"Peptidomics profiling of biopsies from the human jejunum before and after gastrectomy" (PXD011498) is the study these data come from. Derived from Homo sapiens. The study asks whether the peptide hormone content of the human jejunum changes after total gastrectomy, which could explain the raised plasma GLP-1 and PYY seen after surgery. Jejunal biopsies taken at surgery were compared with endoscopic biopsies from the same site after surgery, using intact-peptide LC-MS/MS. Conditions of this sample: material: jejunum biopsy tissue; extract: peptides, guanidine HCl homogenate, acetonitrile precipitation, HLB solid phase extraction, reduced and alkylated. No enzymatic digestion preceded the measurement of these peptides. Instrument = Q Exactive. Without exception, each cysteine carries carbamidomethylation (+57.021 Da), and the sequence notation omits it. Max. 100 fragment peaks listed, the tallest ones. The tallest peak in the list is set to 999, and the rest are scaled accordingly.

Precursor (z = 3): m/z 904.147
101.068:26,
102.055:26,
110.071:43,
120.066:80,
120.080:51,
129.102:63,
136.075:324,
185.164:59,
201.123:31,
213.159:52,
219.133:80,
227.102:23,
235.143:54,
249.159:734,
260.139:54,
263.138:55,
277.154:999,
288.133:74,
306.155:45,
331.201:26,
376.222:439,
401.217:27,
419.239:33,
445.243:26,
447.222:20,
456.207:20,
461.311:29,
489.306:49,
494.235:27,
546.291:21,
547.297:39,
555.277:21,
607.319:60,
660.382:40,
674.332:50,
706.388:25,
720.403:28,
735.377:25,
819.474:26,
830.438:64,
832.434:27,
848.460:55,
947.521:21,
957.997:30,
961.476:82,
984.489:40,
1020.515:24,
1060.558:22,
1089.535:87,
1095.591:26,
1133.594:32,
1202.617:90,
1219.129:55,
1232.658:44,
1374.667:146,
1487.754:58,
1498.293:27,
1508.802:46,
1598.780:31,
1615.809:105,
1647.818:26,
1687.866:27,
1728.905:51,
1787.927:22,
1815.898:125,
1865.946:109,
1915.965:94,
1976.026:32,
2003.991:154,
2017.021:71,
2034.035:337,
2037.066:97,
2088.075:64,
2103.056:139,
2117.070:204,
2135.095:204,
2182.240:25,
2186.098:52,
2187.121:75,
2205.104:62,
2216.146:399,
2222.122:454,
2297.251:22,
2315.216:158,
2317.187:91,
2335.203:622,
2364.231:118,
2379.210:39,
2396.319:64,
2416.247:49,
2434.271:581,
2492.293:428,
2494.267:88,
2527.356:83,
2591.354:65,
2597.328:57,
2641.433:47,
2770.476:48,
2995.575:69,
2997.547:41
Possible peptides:
#1 IYVLSTPAHIQIGDIQMRPTEQVT - almost certain
Mods: none | Chemical formula: C120H196N32O37S | Intensity explained: 72% | Bond coverage: 19 of 23 | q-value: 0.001 | Organism: Homo sapiens | Measured neutral mass: 2709.419 Da
Fragment matches:
y1-H2O	102.055
H immonium	110.071
y1	120.066
Y immonium	136.075
int(VL-CO)	185.164
y2-H2O	201.123
int(VL)	213.159
y2	219.133
int(YV-CO)	235.143
a2	249.159
int(YV)	263.138
b2	277.154
int(PAH)	306.155
b3	376.222
int(PAHI)	419.239
int(PTEQ)	456.207
a4	461.311
b4	489.306
int(PAHIQ)	547.297
int(PTEQV)	555.277
int(PAHIQI)	660.382
y6	674.332
y13-H2O^2	735.377
y7	830.438
y8	961.476
y9	1089.535
y10	1202.617
y12	1374.667
y13	1487.754
b14	1508.802
y14-NH3	1598.780
y14	1615.809
y15	1728.905
y16	1865.946
y18-NH3	2017.021
y18	2034.035
y19-H2O	2117.070
y19	2135.095
y20-NH3	2205.104
y20	2222.122
y21-H2O	2317.187
y21	2335.203
b21	2364.231
y22-H2O	2416.247
y22	2434.271
b22	2492.293
b23	2591.354
y23	2597.328